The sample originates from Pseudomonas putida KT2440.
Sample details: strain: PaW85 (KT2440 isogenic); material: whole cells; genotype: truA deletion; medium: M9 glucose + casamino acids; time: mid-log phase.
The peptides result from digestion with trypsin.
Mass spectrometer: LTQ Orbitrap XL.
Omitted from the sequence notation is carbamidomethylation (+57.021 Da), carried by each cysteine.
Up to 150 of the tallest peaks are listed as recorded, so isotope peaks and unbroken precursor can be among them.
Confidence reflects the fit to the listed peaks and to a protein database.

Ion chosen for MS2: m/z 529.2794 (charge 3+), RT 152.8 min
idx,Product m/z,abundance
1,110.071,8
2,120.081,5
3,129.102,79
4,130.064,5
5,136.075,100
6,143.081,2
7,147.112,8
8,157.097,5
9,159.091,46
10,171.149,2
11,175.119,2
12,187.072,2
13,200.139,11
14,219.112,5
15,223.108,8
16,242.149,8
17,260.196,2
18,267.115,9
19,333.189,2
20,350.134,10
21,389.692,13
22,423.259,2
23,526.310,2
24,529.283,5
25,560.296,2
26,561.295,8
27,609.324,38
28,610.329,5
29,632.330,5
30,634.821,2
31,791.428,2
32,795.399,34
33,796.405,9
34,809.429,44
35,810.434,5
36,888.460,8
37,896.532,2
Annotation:
mz,ion
147.112,y_1
260.196,y_2
423.259,y_3
609.324,y_5
795.399,y_6
200.139,b_2
791.428,b_7
129.102,y_1-H2O
389.692,y_6-NH3++
529.283,precursor+++
187.072,internal GE
350.134,internal GEY
136.075,immonium Y
159.091,immonium W
610.329,y_5 isotope
796.405,y_6 isotope
Ranking: {"AKIVSYEWGEYIK": "very likely, 85%", "AKIVSYEWGEYLK": "long shot, 10%"}
Mass alone cannot separate the I and L versions.
Mods: none
Molecular formula: C76H112N16O21
Monoisotopic mass: 1584.8188 Da
Bond coverage: 6 of 12
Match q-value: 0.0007
Source protein: Dipeptide ABC transporter-periplasmic binding protein (dppA-III, Q88PG5)
Species: Pseudomonas putida